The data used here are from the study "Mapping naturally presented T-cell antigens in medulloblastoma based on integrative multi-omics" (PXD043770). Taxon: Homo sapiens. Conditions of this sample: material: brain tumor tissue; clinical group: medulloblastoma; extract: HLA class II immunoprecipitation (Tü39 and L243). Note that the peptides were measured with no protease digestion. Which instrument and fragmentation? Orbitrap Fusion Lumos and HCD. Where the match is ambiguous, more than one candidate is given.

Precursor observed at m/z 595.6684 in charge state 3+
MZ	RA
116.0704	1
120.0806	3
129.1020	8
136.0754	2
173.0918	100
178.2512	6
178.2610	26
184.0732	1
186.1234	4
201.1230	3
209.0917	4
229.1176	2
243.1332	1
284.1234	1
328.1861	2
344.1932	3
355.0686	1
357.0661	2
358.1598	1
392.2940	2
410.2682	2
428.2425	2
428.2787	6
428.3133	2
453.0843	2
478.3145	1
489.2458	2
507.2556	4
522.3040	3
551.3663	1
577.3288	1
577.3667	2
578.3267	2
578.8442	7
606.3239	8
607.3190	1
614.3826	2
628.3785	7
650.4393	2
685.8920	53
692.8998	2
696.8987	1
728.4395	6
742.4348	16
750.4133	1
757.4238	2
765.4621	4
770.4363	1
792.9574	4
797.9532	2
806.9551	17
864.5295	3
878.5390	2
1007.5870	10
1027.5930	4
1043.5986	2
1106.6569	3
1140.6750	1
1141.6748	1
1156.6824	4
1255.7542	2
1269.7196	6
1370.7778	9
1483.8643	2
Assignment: TGGKYVPRAILVDLEPG
Reliability: 0.99
Theoretical neutral mass: 1783.9832 Da
Matched intensity: 67%
Bonds covered: 9 of 16
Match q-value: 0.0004
Species: Homo sapiens
Neutral mass: 1783.983 Da
Order not shown by the fragments: T1-K4, P7-I10, P16-G17
Annotation:
m/z 173.0918: y2
m/z 344.1932: b4
m/z 507.2556: b5
m/z 606.3239: b6
m/z 1043.5986: b10
m/z 522.3040: b10 2+
m/z 1156.6824: b11
m/z 578.8442: b11 2+
m/z 1255.7542: b12
m/z 628.3785: b12 2+
m/z 1370.7778: b13
m/z 685.8920: b13 2+
m/z 1483.8643: b14
m/z 742.4348: b14 2+
m/z 806.9551: b15 2+
m/z 284.1234: y3-H2O
m/z 489.2458: b5-H2O
m/z 797.9532: b15-H2O 2+
m/z 578.3267: a6
m/z 186.1234: int(GK)
m/z 201.1230: int(DL-CO)
m/z 229.1176: int(DL)
m/z 243.1332: int(LE)
m/z 328.1861: int(LVD)
m/z 358.1598: int(DLE)
m/z 551.3663: int(PRAIL)
m/z 136.0754: immonium Y